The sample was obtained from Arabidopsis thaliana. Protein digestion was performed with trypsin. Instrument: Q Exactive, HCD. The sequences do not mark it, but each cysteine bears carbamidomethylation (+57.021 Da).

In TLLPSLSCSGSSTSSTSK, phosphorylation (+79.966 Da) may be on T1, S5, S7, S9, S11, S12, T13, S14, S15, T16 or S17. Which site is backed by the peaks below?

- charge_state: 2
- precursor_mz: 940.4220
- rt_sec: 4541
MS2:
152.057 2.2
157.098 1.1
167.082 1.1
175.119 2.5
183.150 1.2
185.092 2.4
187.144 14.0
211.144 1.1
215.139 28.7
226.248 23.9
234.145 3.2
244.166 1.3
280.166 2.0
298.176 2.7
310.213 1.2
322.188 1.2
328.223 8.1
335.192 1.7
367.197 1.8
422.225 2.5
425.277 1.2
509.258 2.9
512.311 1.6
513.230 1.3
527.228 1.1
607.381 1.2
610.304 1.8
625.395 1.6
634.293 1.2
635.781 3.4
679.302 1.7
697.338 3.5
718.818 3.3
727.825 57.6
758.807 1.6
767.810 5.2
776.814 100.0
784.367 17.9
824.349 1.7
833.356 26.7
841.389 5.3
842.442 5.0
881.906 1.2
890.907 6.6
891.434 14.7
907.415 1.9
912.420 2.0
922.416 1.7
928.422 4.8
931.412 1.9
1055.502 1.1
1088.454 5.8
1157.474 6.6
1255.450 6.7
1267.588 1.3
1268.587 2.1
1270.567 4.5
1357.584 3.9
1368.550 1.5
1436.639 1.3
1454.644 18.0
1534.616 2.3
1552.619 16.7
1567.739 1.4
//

Answer: S7 (TLLPSLS(+79.97)CSGSSTSSTSK). Supporting ion data: b5+ at 512.311, b6+ at 625.395 and y12+ at 1255.450. Fit: S7, not S5. On the basis of y10+ at 928.422 and y11+ at 1088.454, the site that fits is S7, not S9. Take y9+ at 841.389, y10+ at 928.422 and y11+ at 1088.454: this evidence fits S7 and not S11.

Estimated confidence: 99%
Labelled peaks: 157.098 is int. PS-CO, 167.082 is int. PS-H2O, 183.150 is int. LP-CO, 185.092 is int. PS, 187.144 is a2+, 211.144 is int. LP, 215.139 is b2+, 234.145 is y2+, 280.166 is int. LPS-H2O, 298.176 is int. LPS, 310.213 is b3-H2O+, 328.223 is b3+, 335.192 is y3+, 422.225 is y4+, 425.277 is b4+, 509.258 is y5+, 512.311 is b5+, 607.381 is b6-H2O+, 610.304 is y6+, 625.395 is b6+, 635.781 is y13-H3PO4++, 679.302 is y14-H3PO4++, 697.338 is y7+, 727.825 is y15-H3PO4++, 767.810 is y15-H2O++, 776.814 is y15++, 784.367 is y8+, 833.356 is y16++, 841.389 is y9+, 891.434 is p-H3PO4++, 928.422 is y10+, 931.412 is p-H2O++, 1088.454 is y11+, 1157.474 is y12-H3PO4+, 1255.450 is y12+, 1270.567 is y13-H3PO4+, 1357.584 is y14-H3PO4+, 1454.644 is y15-H3PO4+, 1534.616 is y15-H2O+, 1552.619 is y15+, 1567.739 is y16-H3PO4+